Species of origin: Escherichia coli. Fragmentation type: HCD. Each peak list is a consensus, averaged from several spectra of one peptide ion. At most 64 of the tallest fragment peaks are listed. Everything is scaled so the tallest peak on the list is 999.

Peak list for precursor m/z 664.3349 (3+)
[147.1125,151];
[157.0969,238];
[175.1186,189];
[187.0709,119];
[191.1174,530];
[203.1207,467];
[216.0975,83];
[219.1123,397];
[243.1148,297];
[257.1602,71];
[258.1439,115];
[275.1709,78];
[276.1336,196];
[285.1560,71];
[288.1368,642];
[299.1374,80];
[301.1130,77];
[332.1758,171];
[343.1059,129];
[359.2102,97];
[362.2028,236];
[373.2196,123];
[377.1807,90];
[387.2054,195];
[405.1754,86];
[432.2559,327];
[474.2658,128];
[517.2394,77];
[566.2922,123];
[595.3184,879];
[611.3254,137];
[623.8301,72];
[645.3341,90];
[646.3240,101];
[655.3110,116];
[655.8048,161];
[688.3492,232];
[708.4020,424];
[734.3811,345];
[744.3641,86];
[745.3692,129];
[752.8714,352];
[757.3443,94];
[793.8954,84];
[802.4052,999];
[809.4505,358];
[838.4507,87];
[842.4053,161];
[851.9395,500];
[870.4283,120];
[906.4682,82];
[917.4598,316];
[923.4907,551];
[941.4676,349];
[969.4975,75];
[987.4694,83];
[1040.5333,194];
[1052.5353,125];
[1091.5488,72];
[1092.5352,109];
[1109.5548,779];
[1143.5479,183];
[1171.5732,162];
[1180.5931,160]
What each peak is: 147.11 [y1] | 275.17 [y2] | 362.20 [y3] | 566.29 [y5] | 332.18 [y6++] | 734.38 [y7] | 157.10 [b2] | 288.14 [b3] | 387.21 [b4] | 744.36 [b7] | 257.16 [y2-H2O] | 258.14 [y2-NH3] | 645.33 [y6-H2O] | 646.32 [y6-NH3] | 793.90 [y14-H2O++] | 359.21 [a4] | 517.24 [internal-PGFSQ]
ID: GVMVVEEREN[Deamidated]IAPGFSQK
Match probability: 0.98
Mods: deamidation on N10
Formula: C86H139N23O29S
Calculated mass: 1989.9830 Da
Cleavages seen: 10 of 17